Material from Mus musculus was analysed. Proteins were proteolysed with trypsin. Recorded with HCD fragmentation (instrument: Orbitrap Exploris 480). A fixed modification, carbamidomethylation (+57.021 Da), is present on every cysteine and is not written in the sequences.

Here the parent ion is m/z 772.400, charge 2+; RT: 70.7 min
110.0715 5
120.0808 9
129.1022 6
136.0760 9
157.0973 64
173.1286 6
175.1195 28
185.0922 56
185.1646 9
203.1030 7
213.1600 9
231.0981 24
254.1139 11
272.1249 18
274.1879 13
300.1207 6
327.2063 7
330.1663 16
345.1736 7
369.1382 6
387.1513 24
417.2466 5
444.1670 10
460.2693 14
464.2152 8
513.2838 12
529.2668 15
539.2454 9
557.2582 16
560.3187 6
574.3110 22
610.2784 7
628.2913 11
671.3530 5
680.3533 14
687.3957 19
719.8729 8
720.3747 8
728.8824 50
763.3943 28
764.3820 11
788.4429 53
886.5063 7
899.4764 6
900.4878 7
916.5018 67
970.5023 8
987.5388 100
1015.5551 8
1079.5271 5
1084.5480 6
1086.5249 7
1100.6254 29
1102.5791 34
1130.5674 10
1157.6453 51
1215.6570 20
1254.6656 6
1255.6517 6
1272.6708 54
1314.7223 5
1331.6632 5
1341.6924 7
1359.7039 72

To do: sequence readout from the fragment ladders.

The neutral mass of the precursor (m/z 772.400, 2+) is 1542.785 Da.

y series | from C-terminus | start H2O + H+ (19.018):
y1 175.1195: +156.1017 = R
y2 274.1879: +99.0684 = V
y3 460.2693: +186.0814 = W
y4 574.3110: +114.0417 = N
y5 687.3957: +113.0847 = L/I
y6 788.4429: +101.0472 = T
y7 916.5018: +128.0589 = Q
y8 987.5388: +71.0370 = A
y9 1100.6254: +113.0866 = L/I
y10 1157.6453: +57.0199 = G
y11 1272.6708: +115.0255 = maybe D
y12 1359.7039: +87.0331 = S
MH+ minus the last y ion: 184.09 = a mass that would fit P + S

b series (read from the N-terminus; start 1.007, a proton):
b2 185.0922: +184.0849 = a mass that would fit P + S
b3 272.1249: +87.0327 = S
b4 387.1513: +115.0264 = maybe D
b6 557.2582: +170.1069 = a mass that would fit A + V, or G + L/I
b7 628.2913: +71.0331 = A

Sequence with mass gaps: [gap 184.0849]S[gap 115.0264]GLAQTLNWVR. L = Leu or Ile.

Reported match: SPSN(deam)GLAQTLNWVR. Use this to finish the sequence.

SP weighs 184.085, for the gap of 184.0849.
N(deam) weighs 115.027, for the gap of 115.0264.
Peptide mass: 1542.779 Da (calculated).

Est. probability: 99%
Peak assignments:
- 175.1195: y1
- 274.1879: y2
- 460.2693: y3
- 574.3110: y4
- 687.3957: y5
- 788.4429: y6
- 916.5018: y7
- 987.5388: y8
- 1100.6254: y9
- 1157.6453: y10
- 1272.6708: y11
- 1359.7039: y12
- 680.3533: y12^2
- 728.8824: y13^2
- 185.0922: b2
- 272.1249: b3
- 387.1513: b4
- 557.2582: b6
- 628.2913: b7
- 899.4764: y7-NH3
- 1254.6656: y11-H2O
- 1255.6517: y11-NH3
- 1341.6924: y12-H2O
- 671.3530: y12-H2O^2
- 719.8729: y13-H2O^2
- 720.3747: y13-NH3^2
- 254.1139: b3-H2O
- 369.1382: b4-H2O
- 539.2454: b6-H2O
- 610.2784: b7-H2O
- 157.0973: a2
- 529.2668: a6
- 763.3943: precursor-H2O^2
- 300.1207: int(PSN(deam))
- 513.2838: int(LNWV)
- 900.4878: y7-NH3 iso1